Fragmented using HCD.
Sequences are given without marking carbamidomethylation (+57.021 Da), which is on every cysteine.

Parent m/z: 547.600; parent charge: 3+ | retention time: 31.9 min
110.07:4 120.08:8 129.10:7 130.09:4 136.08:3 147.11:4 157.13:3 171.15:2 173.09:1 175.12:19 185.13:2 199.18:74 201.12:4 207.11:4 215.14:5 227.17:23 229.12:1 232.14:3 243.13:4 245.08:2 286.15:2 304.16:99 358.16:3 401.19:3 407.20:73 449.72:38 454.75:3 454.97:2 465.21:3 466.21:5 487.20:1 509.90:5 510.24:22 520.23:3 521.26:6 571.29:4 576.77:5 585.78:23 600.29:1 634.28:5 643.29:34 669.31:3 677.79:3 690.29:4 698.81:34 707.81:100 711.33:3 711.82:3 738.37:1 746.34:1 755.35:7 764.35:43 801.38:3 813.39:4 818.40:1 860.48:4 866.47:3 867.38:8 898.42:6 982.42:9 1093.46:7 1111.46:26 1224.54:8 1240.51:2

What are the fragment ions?
y1 at 175.12, y2 at 304.16, y4 at 520.23, y6 at 813.39, y6^2+ at 407.20, y8^2+ at 521.26, y9^2+ at 585.78, y10^2+ at 643.29, y11^2+ at 707.81, y12^2+ at 764.35, y12^3+ at 509.90, b2 at 227.17, b5 at 600.29, y2-H2O at 286.15, y9-H2O^2+ at 576.77, y10-H2O^2+ at 634.28, y11-H2O^2+ at 698.81, y12-H2O^2+ at 755.35, a2 at 199.18, internal-LD-CO at 201.12, internal-LE-CO at 215.14, internal-LD at 229.12, internal-LE at 243.13, internal-ED at 245.08, internal-LED at 358.16, internal-LEDE at 487.20, internal-DHRT at 510.24, H immonium at 110.07

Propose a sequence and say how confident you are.
LLEDELDHRTDER 0.99